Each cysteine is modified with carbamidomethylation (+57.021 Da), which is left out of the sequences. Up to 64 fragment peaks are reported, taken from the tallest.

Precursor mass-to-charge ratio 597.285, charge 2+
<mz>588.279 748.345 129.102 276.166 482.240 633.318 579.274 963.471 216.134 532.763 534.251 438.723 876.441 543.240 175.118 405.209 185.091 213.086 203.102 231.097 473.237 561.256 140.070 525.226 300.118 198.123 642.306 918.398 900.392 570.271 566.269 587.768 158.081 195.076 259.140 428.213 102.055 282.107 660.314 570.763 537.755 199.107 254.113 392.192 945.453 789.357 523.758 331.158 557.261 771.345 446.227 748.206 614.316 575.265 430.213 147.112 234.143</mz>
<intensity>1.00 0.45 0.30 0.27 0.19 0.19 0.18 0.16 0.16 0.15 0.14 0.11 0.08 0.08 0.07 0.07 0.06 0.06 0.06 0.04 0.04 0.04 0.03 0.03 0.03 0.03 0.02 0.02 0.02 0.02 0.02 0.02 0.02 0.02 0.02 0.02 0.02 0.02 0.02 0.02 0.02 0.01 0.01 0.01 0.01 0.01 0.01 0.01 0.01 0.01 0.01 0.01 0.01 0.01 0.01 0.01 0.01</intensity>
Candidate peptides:
* ETSKDVEETR	0.99
Mods: none; Elemental formula: C47H80N14O22; Calculated mass: 1192.5572 Da; Explained intensity: 80%; Bond coverage: 9 of 9; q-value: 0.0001; Protein: TATA element modulatory factor 1 TATA binding domain-containing protein (AXG93_3017s1040, A0A176WHG9); Protein positions: 241-250; Neutral mass: 1192.555 Da; Order taken from the database: none
Interpreted peaks: 175.118 [y1], 276.166 [y2], 405.209 [y3], 534.251 [y4], 633.318 [y5], 748.345 [y6], 876.441 [y7], 438.723 [y7^2], 963.471 [y8], 482.240 [y8^2], 532.763 [y9^2], 231.097 [b2], 446.227 [b4], 660.314 [b6], 789.357 [b7], 918.398 [b8], 259.140 [y2-NH3], 430.213 [y7-NH3^2], 945.453 [y8-H2O], 473.237 [y8-H2O^2], 523.758 [y9-H2O^2], 213.086 [b2-H2O], 300.118 [b3-H2O], 428.213 [b4-H2O], 543.240 [b5-H2O], 642.306 [b6-H2O], 771.345 [b7-H2O], 900.392 [b8-H2O], 102.055 [a1], 203.102 [a2], 588.279 [parent-H2O^2], 198.123 [int. SK-H2O], 216.134 [int. SK], 331.158 [int. SKD]

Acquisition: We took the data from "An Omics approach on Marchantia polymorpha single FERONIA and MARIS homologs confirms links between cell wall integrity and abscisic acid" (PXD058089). The sample derives from Marchantia polymorpha. Sample conditions: run type: fraction series; material: thallus with rhizoids; pooled conditions: Tak-1, Tak-2, Mpfer-1, Mpmri-1; extract: strong cation exchange fractionation; fraction: SCX fraction 5. The proteins underwent trypsin digestion. Acquisition details: instrument Q Exactive Plus, fragmentation HCD.